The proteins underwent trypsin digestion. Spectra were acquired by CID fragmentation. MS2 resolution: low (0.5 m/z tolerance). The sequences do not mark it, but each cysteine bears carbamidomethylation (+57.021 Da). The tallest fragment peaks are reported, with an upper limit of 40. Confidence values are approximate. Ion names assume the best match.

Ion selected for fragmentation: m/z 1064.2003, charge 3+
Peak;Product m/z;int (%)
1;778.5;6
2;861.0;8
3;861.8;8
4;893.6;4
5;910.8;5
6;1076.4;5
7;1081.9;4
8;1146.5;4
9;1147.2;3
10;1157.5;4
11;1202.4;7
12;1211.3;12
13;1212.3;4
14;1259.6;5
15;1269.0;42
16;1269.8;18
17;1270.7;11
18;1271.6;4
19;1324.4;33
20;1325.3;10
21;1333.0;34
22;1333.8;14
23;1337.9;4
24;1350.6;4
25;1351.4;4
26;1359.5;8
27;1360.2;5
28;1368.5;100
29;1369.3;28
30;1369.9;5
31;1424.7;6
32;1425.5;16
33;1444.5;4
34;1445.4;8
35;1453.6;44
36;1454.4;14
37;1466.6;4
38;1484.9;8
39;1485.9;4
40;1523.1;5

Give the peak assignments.
ion	m/z
y_6	778.5
y_7	893.6
y_12	1484.9
y_14++	861.0
y_15++	910.8
y_20++	1211.3
y_21++	1269.0
y_22++	1333.0
y_23++	1368.5
y_24++	1424.7
y_25++	1453.6
b_11	1157.5
b_27++	1523.1
y_12 isotope	1485.9

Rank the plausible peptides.
DAVGLAQDEEEITVHVSQTQFDFLEELK 90%

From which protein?
Flagellar assembly protein FliH (fliH, Q6MHY2, Bdellovibrio bacteriovorus), residues 171 to 198.

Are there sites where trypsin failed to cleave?
None.